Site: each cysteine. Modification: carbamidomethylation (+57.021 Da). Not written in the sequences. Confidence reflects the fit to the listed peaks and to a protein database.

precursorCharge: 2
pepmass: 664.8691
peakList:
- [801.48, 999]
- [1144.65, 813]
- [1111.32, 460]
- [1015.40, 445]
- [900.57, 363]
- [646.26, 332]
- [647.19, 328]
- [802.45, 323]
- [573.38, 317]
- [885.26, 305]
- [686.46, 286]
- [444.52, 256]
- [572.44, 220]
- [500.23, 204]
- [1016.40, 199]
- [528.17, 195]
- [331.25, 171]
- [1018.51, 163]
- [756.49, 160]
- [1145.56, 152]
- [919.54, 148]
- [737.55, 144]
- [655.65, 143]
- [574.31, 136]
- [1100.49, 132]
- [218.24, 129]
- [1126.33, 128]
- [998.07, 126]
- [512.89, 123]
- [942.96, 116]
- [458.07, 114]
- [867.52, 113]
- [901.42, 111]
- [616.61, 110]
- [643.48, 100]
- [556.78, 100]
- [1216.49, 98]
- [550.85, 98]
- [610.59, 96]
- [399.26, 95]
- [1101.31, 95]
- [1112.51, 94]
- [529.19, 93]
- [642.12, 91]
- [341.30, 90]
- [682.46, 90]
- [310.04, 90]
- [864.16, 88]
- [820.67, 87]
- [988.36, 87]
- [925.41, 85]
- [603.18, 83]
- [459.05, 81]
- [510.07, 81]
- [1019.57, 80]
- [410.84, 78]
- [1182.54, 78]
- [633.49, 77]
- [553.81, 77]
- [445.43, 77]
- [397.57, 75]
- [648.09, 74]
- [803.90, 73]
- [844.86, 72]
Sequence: LAEDVDLELIAK
Confidence in the match: very strong, 99%
PTMs: none
Elemental formula: C59H101N13O21
Theoretical neutral mass: 1327.7235 Da
Precursor error: +0.1 ppm
Share of listed intensity explained: 55%
Bonds covered: 10 of 11
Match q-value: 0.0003
From protein: Cell division cycle protein 48 homolog (OsJ_31677, A0A8J8YN06)
Taxon: Oryza sativa
Observed mass: 1327.724 Da
Fragment matches: 218.24 y2, 331.25 y3, 444.52 y4, 573.38 y5, 686.46 y6, 801.48 y7, 900.57 y8, 1015.40 y9, 1144.65 y10, 528.17 b5, 643.48 b6, 756.49 b7, 885.26 b8, 1182.54 b11, 867.52 b8-H2O, 500.23 a5, 445.43 y4 isotope, 529.19 b5 isotope, 574.31 y5 isotope, 802.45 y7 isotope, 901.42 y8 isotope, 1016.40 y9 isotope, 1145.56 y10 isotope

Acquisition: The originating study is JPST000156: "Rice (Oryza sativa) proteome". This sample is of Oryza sativa origin. The sample: material: undifferentiated cultured cells; extract: tryptic digest. The peptides come from proteins digested with trypsin. Recorded on LTQ Orbitrap. Expect fragment mass errors of up to 0.5 m/z.